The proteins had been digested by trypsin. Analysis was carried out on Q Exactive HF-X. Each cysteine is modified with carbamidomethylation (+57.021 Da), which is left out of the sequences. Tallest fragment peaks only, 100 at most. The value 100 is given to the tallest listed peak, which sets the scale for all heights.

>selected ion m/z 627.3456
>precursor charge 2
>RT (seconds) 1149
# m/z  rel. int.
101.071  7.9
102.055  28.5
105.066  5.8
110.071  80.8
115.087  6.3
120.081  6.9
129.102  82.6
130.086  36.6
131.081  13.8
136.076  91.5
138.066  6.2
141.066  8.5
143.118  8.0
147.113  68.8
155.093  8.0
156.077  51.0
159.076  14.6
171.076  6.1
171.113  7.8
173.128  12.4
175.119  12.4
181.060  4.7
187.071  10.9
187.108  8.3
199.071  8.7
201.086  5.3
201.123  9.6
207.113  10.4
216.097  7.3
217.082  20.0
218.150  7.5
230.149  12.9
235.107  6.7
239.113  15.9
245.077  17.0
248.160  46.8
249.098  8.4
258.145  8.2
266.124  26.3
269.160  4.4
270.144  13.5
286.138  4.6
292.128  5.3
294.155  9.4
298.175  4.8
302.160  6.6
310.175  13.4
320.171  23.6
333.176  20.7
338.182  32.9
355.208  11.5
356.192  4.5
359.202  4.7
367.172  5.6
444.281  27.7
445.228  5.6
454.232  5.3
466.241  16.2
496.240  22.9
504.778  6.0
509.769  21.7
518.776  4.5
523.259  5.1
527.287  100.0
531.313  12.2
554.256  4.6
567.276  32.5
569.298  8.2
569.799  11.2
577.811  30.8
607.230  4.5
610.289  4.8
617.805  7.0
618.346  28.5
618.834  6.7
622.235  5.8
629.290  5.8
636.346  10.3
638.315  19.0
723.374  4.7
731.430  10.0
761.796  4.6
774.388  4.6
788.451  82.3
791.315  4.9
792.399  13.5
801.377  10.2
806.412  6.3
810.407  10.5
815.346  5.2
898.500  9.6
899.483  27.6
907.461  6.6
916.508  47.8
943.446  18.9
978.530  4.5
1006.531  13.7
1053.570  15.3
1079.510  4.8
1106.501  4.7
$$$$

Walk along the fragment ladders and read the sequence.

The uncharged mass of the precursor at m/z 627.3456 (2+) is 1252.677 Da.

y series, reading in from the C-terminus, initial value water plus a proton (19.018):
y1 147.113: +128.095 = K
y2 248.160: +101.047 = T
y4 444.281: +196.121 = tentatively P + V, order unknown
y5 531.313: +87.032 = S
y6 618.346: +87.033 = S
y7 731.430: +113.084 = L/I
y8 788.451: +57.021 = G
y9 916.508: +128.057 = Q
y10 1053.570: +137.062 = H
MH+ minus the last y ion: 200.11 = tentatively L/I + S, or T + V, order unknown

Here is the b series, read from the N-terminus and starting from a proton (1.007):
b2 201.123: +200.116 = tentatively L/I + S, or T + V, order unknown
b3 338.182: +137.059 = H
b4 466.241: +128.059 = Q
b5 523.259: +57.018 = G
b6 636.346: +113.087 = L/I
b7 723.374: +87.028 = S
b8 810.407: +87.033 = S
b9 907.461: +97.054 = P
b10 1006.531: +99.070 = V
Interval from the last b ion to the full peptide (MH+ less H2O): 229.14 = tentatively K + T, order unknown

The steps fix {200.116}HQGLSSPVTK, where a mass stands for residues that they leave open. Leu and Ile weigh the same, so both are written L.

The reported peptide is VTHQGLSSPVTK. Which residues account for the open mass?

The gap of 200.116 is VT, calculated 200.116.
Total: 1252.678 Da calculated, 1252.677 Da from the precursor.

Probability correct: 0.99
Ion assignments: 101.071 is immonium Q | 110.071 is immonium H | 129.102 is y1-H2O | 130.086 is y1-NH3 | 143.118 is internal GL-CO | 147.113 is y1 | 171.113 is internal GL | 173.128 is a2 | 201.123 is b2 | 230.149 is y2-H2O | 239.113 is internal TH | 248.160 is y2 | 258.145 is internal GLS | 266.124 is internal HQ | 298.175 is internal PVT | 320.171 is b3-H2O | 338.182 is b3 | 367.172 is internal THQ | 444.281 is y4 | 445.228 is b9-H2O 2+ | 454.232 is b9 2+ | 466.241 is b4 | 518.776 is y10-NH3 2+ | 523.259 is b5 | 527.287 is y10 2+ | 531.313 is y5 | 569.298 is y11-NH3 2+ | 569.799 is y11-NH3 2+ isotope | 577.811 is y11 2+ | 618.346 is y6 | 618.834 is p-NH3 2+ | 636.346 is b6 | 723.374 is b7 | 731.430 is y7 | 788.451 is y8 | 792.399 is b8-H2O | 810.407 is b8 | 898.500 is y9-H2O | 899.483 is y9-NH3 | 907.461 is b9 | 916.508 is y9 | 978.530 is a10 | 1006.531 is b10 | 1053.570 is y10